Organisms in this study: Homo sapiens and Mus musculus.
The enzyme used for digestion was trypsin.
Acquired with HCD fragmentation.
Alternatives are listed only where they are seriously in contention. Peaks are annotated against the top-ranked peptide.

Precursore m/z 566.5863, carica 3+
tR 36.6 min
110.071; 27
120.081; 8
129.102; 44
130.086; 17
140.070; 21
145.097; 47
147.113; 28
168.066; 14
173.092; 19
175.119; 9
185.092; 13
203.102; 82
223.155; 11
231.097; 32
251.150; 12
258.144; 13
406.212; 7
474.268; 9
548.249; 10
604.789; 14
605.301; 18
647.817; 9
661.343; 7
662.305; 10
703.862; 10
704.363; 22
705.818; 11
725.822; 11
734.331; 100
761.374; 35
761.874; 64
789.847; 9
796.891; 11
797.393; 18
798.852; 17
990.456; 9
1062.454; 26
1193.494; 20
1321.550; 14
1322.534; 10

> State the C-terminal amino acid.
K = lysine.

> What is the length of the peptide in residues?
15 residues.

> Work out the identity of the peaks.
- y1 +K, 147.113
- y3 +MQ, 406.212
- y9^2+, 548.249
- y10^2+ +L, 604.789
- y11^2+ +D, 662.305
- y12^2+ +S, 705.818
- y13^2+ +G, 734.331
- y14^2+ +E, 798.852
- b2 +TE, 231.097
- y1-H2O, 129.102
- y1-NH3, 130.086
- y2-NH3, 258.144
- y13-NH3^2+, 725.822
- y14-H2O^2+, 789.847
- a2, 203.102

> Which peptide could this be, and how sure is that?
TEGSDLCDRVSEMQK
Confidence: confident

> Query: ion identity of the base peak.
You are looking at y13^2+ at m/z 734.331, which corresponds to the last 13 residues (GSDLCDRVSEMQK), charge 2+.